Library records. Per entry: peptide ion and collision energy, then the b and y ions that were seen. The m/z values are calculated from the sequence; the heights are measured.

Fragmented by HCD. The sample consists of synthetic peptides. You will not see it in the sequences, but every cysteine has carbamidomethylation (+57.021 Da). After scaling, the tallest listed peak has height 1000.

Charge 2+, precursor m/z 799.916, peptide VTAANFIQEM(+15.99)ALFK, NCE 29
147.113/220 = y(1)+; 201.123/290 = b(2)+; 272.160/230 = b(3)+; 294.181/440 = y(2)+; 343.198/200 = b(4)+; 407.265/120 = y(3)+; 457.241/130 = b(5)+; 478.302/190 = y(4)+;
571.799/10 = y(9)++; 604.309/210 = b(6)+; 625.338/240 = y(5)+; 628.821/30 = y(10)++; 717.393/40 = b(7)+; 754.380/380 = y(6)+; 882.439/1000 = y(7)+; 974.494/10 = b(9)+;
995.523/970 = y(8)+; 1142.591/490 = y(9)+; 1256.634/490 = y(10)+; 1327.672/240 = y(11)+; 1398.709/210 = y(12)+; 1499.756/10 = y(13)+

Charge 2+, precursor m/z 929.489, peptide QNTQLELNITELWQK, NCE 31
147.113/170 = y(1)+; 243.109/550 = b(2)+; 275.171/380 = y(2)+; 344.156/430 = b(3)+; 461.251/1000 = y(3)+; 472.215/190 = b(4)+; 574.335/580 = y(4)+; 585.299/130 = b(5)+;
703.377/280 = y(5)+; 714.342/110 = b(6)+; 804.425/740 = y(6)+; 827.426/20 = b(7)+; 917.509/380 = y(7)+; 941.469/60 = b(8)+; 1031.552/780 = y(8)+; 1054.553/50 = b(9)+;
1144.636/820 = y(9)+; 1155.600/30 = b(10)+; 1273.679/830 = y(10)+; 1284.643/30 = b(11)+; 1386.763/500 = y(11)+; 1397.727/20 = b(12)+; 1514.821/140 = y(12)+; 1615.869/100 = y(13)+

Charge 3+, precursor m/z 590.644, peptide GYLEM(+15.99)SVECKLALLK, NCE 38
147.113/1000 = y(1)+; 221.092/920 = b(2)+; 260.197/820 = y(2)+; 334.176/110 = b(3)+; 373.281/270 = y(3)+; 423.267/90 = y(7)++; 444.318/450 = y(4)+; 487.789/60 = y(8)++;
537.323/110 = y(9)++; 557.402/300 = y(5)+; 580.839/170 = y(10)++; 654.357/150 = y(11)++; 685.497/180 = y(6)+; 718.878/60 = y(12)++; 775.420/40 = y(13)++; 845.528/300 = y(7)+;
974.570/470 = y(8)+; 1073.639/150 = y(9)+; 1160.671/240 = y(10)+

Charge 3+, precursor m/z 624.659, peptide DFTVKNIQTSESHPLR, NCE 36
175.119/326 = y(1)+; 261.661/81 = y(4)++; 263.103/430 = b(2)+; 305.177/209 = y(5)++; 364.150/209 = b(3)+; 385.256/1000 = y(3)+; 522.315/267 = y(4)+; 609.347/604 = y(5)+;
705.357/395 = b(6)+; 738.389/267 = y(6)+; 805.436/58 = y(14)++; 818.441/58 = b(7)+; 825.421/512 = y(7)+; 926.469/721 = y(8)+; 1054.528/360 = y(9)+; 1167.612/163 = y(10)+;
1281.655/81 = y(11)+

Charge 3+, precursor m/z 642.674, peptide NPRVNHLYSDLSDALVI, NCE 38
132.102/450 = y(1)+; 231.170/200 = y(2)+; 359.691/200 = b(6)++; 416.233/240 = b(7)++; 467.272/80 = b(4)+; 497.764/280 = b(8)++; 541.281/170 = b(9)++; 581.315/80 = b(5)+;
598.794/1000 = b(10)++; 655.336/150 = b(11)++; 698.852/90 = b(12)++; 718.374/260 = b(6)+; 756.365/850 = b(13)++; 791.884/160 = b(14)++; 831.458/240 = b(7)+; 994.522/130 = b(8)+;
1095.557/70 = y(10)+

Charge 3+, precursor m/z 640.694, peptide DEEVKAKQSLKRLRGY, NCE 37
182.081/30 = y(1)+; 245.077/740 = b(2)+; 374.119/490 = b(3)+; 395.204/20 = y(3)+; 453.288/10 = y(7)++; 473.188/20 = b(4)+; 496.804/50 = y(8)++; 508.288/40 = y(4)+;
560.833/140 = y(9)++; 624.880/300 = y(10)++; 660.399/1000 = y(11)++; 672.320/20 = b(6)+; 724.446/1000 = y(12)++; 773.981/410 = y(13)++; 838.502/250 = y(14)++; 903.023/10 = y(15)++